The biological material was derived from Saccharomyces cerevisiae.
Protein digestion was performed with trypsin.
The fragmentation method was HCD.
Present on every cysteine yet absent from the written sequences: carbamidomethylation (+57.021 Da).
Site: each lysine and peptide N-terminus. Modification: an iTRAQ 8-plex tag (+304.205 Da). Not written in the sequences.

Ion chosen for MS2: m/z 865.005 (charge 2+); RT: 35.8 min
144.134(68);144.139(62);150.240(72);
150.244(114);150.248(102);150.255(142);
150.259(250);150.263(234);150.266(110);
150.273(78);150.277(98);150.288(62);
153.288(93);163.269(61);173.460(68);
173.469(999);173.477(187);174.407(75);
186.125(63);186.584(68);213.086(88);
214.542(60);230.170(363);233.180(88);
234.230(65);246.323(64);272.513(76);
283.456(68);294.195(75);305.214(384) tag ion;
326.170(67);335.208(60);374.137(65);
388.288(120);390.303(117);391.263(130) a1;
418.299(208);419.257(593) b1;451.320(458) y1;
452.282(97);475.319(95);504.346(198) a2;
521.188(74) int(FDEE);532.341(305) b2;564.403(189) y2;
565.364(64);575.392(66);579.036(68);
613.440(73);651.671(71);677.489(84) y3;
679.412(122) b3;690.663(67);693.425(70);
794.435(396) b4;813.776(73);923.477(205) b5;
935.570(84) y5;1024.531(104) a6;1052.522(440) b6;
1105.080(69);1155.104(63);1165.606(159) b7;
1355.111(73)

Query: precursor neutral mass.
By the relation M = (m/z − 1.00728) × 2, M is 1727.995 Da.

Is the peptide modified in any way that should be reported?
None to report.

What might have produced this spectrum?
NIFDEELLK - almost certain, 99%

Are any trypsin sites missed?
No site was missed.

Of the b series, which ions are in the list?
b1, b2, b3, b4, b5, b6 and b7.

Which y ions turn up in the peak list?
y1, y2, y3 and y5.

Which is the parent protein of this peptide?
High-affinity glutamine permease (GNP1, P48813), residues 631 to 639.